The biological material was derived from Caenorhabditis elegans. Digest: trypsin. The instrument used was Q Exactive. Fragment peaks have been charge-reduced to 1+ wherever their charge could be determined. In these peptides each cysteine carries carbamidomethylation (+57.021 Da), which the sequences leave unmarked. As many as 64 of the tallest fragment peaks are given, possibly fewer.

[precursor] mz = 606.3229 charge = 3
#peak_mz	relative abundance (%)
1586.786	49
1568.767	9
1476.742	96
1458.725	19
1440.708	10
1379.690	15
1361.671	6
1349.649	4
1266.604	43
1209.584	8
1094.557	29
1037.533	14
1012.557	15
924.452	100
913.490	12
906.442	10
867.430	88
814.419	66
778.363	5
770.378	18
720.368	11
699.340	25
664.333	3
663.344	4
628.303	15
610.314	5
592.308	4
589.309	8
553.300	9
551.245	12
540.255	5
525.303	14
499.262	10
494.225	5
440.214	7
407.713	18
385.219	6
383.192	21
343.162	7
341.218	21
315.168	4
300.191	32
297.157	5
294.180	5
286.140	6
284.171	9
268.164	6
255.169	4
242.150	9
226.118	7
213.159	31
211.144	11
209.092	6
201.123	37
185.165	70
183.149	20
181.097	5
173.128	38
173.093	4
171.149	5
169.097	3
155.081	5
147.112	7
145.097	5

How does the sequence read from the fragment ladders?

Precursor m/z 606.3229 at 3+ works out to 1815.947 Da neutral mass.

y ions read from the C-terminal end; the starting point is water plus a proton (19.018):
y1 147.112: +128.094 = K
y2 284.171: +137.059 = H
y3 385.219: +101.048 = T
y4 499.262: +114.043 = N
y5 628.303: +129.041 = E
y6 699.340: +71.037 = A
y7 770.378: +71.038 = A
y8 867.430: +97.052 = P
y9 924.452: +57.022 = G
y10 1037.533: +113.081 = L/I
y11 1094.557: +57.024 = G
y12 1209.584: +115.027 = D
y13 1266.604: +57.020 = G
y14 1379.690: +113.086 = L/I
y15 1476.742: +97.052 = P
The whole peptide (MH+) lies 340.21 above the last y ion, matching a gap that this step does not resolve

b series, reading in from the N-terminus, initial value a proton (1.007):
b2 213.159: +212.152 = maybe L/I + V; order not shown
b3 341.218: +128.059 = Q

Partial sequence: [212.152 Da]QPLGDGLGPAAENTHK. L stands for leucine or isoleucine, which have the same mass.

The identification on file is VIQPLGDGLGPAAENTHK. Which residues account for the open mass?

Gap 212.152 -> VI (212.152)
The peptide's calculated mass is 1815.948 Da.

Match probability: 99%
Annotated peaks: 147.11 (y1) | 155.08 (int. GP) | 169.10 (int. PA) | 183.15 (int. PL-CO) | 185.17 (a2) | 211.14 (int. PL) | 213.16 (b2) | 226.12 (int. QP) | 242.15 (int. IQ) | 268.16 (int. PLG) | 284.17 (y2) | 286.14 (int. LGD) | 297.16 (int. GPAA) | 341.22 (b3) | 343.16 (int. LGDG) | 383.19 (int. PLGD) | 385.22 (y3) | 440.21 (int. PLGDG) | 499.26 (y4) | 553.30 (int. PLGDGL) | 628.30 (y5) | 699.34 (y6) | 770.38 (y7) | 867.43 (y8) | 906.44 (y9-H2O) | 924.45 (y9) | 1037.53 (y10) | 1094.56 (y11) | 1209.58 (y12) | 1266.60 (y13) | 1361.67 (y14-H2O) | 1379.69 (y14) | 1458.73 (y15-H2O) | 1476.74 (y15) | 1586.79 (y16-H2O)